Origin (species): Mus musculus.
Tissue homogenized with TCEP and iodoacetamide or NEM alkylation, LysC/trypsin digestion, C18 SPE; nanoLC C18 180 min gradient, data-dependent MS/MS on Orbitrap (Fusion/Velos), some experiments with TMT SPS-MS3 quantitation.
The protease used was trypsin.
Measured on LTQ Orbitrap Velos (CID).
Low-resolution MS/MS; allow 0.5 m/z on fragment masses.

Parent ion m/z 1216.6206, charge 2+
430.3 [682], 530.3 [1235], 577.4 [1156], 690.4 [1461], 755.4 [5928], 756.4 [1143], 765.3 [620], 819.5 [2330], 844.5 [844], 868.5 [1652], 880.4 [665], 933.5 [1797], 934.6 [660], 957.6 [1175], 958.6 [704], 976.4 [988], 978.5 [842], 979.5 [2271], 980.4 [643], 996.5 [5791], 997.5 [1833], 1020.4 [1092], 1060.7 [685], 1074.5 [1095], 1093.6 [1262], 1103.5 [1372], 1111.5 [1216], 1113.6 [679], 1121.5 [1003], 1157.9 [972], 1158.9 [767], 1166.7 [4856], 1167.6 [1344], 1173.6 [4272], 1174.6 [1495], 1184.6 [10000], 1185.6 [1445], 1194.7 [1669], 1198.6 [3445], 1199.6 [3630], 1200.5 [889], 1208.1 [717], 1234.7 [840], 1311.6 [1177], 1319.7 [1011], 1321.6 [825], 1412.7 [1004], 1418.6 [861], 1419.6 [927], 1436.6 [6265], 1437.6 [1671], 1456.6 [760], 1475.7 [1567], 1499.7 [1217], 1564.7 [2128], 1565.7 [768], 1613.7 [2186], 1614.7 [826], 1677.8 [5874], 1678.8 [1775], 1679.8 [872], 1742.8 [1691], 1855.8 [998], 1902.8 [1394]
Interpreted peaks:
530.3 y4
755.4 y6 +PQ
868.5 y7 +L
996.5 y8 +Q
1111.5 y9 +D
1198.6 y10 +S
1311.6 y11 +L
1412.7 y12 +T
1499.7 y13 +S
1613.7 y14 +N
1742.8 y15 +E
1855.8 y16 +L
430.3 b2 +(+229.16)-EA
577.4 b3 +F
690.4 b4 +L
819.5 b5 +E
933.5 b6 +N
1020.4 b7 +S
1121.5 b8 +T
1234.7 b9 +L
1321.6 b10 +S
1436.6 b11 +D
1564.7 b12 +Q
1677.8 b13 +L
978.5 y8-H2O
979.5 y8-NH3
1103.5 b8-H2O
1418.6 b11-H2O
1419.6 b11-NH3
1093.6 a8
756.4 y6 iso1
934.6 b6 iso1
980.4 y8-NH3 iso1
997.5 y8 iso1
1437.6 b11 iso1
1565.7 b12 iso1
1614.7 y14 iso1
1678.8 b13 iso1
Best hit: (+229.16)-EAFLENSTLSDQLPQPEER
How sure: very strong, 99%
Next best: none
Mods: a TMT 6/10/11-plex tag on the N-terminus
Calculated monoisotopic mass: 2431.2070 Da
Precursor error: +8.1 ppm
Intensity explained: 61%
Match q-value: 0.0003
Species: Mus musculus
Residues whose order the peaks leave open: E1-A2, P14-Q15, P16-R19